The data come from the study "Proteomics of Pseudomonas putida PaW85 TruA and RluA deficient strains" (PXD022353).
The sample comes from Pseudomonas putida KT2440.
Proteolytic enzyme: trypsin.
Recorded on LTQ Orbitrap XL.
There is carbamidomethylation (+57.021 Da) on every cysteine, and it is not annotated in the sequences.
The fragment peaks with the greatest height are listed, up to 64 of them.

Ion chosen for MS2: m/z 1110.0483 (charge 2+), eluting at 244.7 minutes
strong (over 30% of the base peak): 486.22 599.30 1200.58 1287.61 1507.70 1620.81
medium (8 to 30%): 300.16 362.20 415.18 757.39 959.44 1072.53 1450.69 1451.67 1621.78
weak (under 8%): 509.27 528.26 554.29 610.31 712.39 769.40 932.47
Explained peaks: 362.20 = y4+ | 509.27 = y5+ | 610.31 = y6+ | 757.39 = y7+ | 959.44 = y9+ | 1072.53 = y10+ | 1200.58 = y12+ | 1287.61 = y13+ | 1450.69 = y14+ | 1507.70 = y15+ | 1620.81 = y16+ | 415.18 = b4+ | 486.22 = b5+ | 599.30 = b6+ | 712.39 = b7+ | 769.40 = b8+ | 932.47 = b9+ | 300.16 = int(VEA)
ID: ADVEALLGYSGALSDFTFSAGK
Match confidence: 99%
Calculated monoisotopic mass: 2218.0794 Da
Matched intensity: 91%
Bond coverage: 13 of 21
Protein's organism: Pseudomonas putida